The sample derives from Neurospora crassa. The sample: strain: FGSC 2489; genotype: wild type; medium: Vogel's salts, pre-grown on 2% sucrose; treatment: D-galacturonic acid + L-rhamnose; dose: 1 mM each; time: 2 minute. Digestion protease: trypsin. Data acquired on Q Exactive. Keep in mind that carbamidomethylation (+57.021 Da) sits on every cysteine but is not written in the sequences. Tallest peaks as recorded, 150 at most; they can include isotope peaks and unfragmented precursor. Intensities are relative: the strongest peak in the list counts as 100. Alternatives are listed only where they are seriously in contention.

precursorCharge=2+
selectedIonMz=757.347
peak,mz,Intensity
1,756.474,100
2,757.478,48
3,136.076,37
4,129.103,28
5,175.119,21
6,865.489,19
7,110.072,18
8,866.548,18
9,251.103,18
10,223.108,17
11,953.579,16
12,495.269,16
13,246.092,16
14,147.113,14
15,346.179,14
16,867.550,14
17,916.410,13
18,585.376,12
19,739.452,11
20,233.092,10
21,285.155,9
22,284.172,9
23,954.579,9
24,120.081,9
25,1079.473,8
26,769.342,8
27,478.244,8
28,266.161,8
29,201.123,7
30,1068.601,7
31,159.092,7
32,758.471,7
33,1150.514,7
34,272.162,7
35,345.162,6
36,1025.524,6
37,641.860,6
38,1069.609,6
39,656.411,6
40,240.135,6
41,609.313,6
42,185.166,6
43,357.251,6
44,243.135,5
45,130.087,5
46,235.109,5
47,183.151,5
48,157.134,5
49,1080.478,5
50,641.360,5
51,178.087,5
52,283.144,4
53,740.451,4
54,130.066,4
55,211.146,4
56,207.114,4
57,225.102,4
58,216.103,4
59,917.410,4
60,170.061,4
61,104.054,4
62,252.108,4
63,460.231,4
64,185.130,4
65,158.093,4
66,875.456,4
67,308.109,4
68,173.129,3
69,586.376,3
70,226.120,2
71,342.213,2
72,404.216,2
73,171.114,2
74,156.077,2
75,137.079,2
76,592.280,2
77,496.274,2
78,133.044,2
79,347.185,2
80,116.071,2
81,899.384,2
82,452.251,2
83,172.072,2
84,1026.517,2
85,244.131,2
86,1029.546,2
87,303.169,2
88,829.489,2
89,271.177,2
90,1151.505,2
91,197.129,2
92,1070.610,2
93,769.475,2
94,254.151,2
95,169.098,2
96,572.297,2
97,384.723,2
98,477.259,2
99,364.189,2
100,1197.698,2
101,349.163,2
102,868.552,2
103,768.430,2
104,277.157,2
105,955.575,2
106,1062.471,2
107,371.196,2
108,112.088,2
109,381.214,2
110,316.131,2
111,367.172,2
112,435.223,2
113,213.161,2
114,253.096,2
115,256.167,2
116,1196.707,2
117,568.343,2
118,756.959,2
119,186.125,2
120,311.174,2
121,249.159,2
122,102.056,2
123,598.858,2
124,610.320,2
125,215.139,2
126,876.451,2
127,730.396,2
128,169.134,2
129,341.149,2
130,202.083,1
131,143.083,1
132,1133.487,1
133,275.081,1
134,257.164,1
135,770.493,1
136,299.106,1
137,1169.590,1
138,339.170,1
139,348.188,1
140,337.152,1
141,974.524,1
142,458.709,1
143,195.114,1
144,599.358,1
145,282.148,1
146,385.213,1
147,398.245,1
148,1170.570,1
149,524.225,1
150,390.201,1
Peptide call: YSIAYFCNPNHK
Assignment confidence: 0.99
Other possibilities: none close
Mods: only the fixed ones
Theoretical neutral mass: 1512.6820 Da
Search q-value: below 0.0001
Source protein: Thymine dioxygenase (NCU06416, Q7RYZ9)
Position in protein: 287-298
Precursor neutral mass: 1512.679 Da
Order not fixed by the main ion series: Y1-S2, P9-N10
Explained peaks:
110.07  imm(H)
120.08  imm(F)
129.10  y1-H2O
130.09  y1-NH3
133.04  imm(C(cam))
136.08  imm(Y)
137.08  imm(Y) isotope
147.11  y1
223.11  a2
233.09  b2-H2O
251.10  b2
252.11  b2 isotope
254.15  internal SIA-H2O
266.16  y2-H2O
272.16  internal SIA
284.17  y2
346.18  b3-H2O
347.19  b3-H2O isotope
349.16  internal PNH
364.19  b3
435.22  b4
458.71  y7++
477.26  y4-H2O
478.24  y4-NH3
495.27  y4
496.27  y4 isotope
592.28  y5-NH3
609.31  y5
610.32  y5 isotope
769.34  y6
899.38  y7-NH3
916.41  y7
917.41  y7 isotope
1079.47  y8
1080.48  y8 isotope
1133.49  y9-NH3
1150.51  y9